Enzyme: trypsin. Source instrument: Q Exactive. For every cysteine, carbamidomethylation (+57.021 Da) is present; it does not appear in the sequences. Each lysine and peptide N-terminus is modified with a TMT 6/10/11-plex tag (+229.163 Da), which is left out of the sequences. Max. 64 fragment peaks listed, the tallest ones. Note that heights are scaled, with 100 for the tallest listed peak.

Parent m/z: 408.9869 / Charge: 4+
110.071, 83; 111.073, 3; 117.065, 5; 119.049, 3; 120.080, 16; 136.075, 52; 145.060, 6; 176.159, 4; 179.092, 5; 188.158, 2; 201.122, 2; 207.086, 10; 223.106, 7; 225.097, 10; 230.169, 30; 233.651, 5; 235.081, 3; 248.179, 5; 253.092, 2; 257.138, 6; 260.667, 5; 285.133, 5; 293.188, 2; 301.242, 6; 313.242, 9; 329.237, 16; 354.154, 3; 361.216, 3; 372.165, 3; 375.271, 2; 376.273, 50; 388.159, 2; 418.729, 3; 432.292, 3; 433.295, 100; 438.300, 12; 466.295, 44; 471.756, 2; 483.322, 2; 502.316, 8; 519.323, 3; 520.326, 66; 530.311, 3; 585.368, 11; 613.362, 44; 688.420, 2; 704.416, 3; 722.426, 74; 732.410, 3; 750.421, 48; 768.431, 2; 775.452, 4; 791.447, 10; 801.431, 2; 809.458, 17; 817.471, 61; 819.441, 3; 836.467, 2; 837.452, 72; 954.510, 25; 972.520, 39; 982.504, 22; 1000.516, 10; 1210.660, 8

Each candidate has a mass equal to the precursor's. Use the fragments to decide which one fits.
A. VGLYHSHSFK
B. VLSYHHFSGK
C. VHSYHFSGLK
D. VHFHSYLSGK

Choose D, VHFHSYLSGK. b and y ions matched to peaks: 2 for A, 5 for B, 5 for C and 11 for D.

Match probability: 99%
Explained peaks: [(376.273, "y1"), (433.295, "y2"), (520.326, "y3"), (260.667, "y3(2+)"), (329.237, "b1"), (466.295, "b2"), (233.651, "b2(2+)"), (613.362, "b3"), (750.421, "b4"), (837.452, "b5"), (1000.516, "b6"), (502.316, "y3-H2O"), (732.410, "b4-H2O"), (819.441, "b5-H2O"), (982.504, "b6-H2O"), (301.242, "a1"), (438.300, "a2"), (585.368, "a3"), (722.426, "a4"), (809.458, "a5"), (972.520, "a6"), (117.065, "internal-SG-CO"), (145.060, "internal-SG"), (201.122, "internal-LS"), (207.086, "internal-HS-H2O"), (225.097, "internal-HS"), (257.138, "internal-HF-CO"), (285.133, "internal-HF"), (354.154, "internal-FHS-H2O"), (372.165, "internal-FHS"), (388.159, "internal-HSY"), (110.071, "imm H"), (120.080, "imm F"), (136.075, "imm Y"), (230.169, "whole tag"), (111.073, "imm H iso1")]